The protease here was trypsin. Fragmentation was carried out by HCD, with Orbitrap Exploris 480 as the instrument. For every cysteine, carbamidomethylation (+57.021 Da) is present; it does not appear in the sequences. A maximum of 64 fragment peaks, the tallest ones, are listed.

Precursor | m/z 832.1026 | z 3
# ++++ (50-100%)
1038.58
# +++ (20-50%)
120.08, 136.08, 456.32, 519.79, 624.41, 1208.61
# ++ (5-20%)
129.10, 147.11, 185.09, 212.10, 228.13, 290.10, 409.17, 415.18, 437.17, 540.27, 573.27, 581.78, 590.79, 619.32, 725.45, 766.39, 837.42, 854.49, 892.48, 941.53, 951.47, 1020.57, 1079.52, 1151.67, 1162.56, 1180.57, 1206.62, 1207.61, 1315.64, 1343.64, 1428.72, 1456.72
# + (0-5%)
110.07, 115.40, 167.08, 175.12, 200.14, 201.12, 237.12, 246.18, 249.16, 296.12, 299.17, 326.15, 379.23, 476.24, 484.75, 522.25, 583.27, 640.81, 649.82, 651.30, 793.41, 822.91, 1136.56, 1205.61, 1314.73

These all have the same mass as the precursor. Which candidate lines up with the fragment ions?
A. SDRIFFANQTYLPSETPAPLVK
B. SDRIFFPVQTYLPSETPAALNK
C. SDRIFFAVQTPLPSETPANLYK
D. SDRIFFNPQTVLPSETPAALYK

A, peptide SDRIFFANQTYLPSETPAPLVK.

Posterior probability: 99%
Fragment matches: y(10) (1038.58) | Imm-Y (136.08) | y(6) (624.41) | y(10) 2+ (519.79) | y(4) (456.32) | Imm-F (120.08) | b(10)-H2O 2+ (581.78) | b(11) (1343.64) | b(12) (1456.72) | b(10)-H2O (1162.56) | y(11) (1151.67) | y(9) (941.53) | b(7) (837.42) | b(10) (1180.57) | a(12) (1428.72) | b(8) (951.47) | y(7) (725.45) | y(1)-H2O (129.10) | b(6) (766.39) | b(9) (1079.52) | b(10) 2+ (590.79) | internal PSET (415.18) | b(5) (619.32) | y(10)-H2O (1020.57) | y(8) (854.49) | a(11) (1315.64) | internal PS (185.09) | y(1) (147.11) | b(9) 2+ (540.27) | b(8) 2+ (476.24) | internal PSETPA (583.27) | y(2) (246.18) | internal PAPL (379.23) | y(12) (1314.73) | internal PS-H2O (167.08)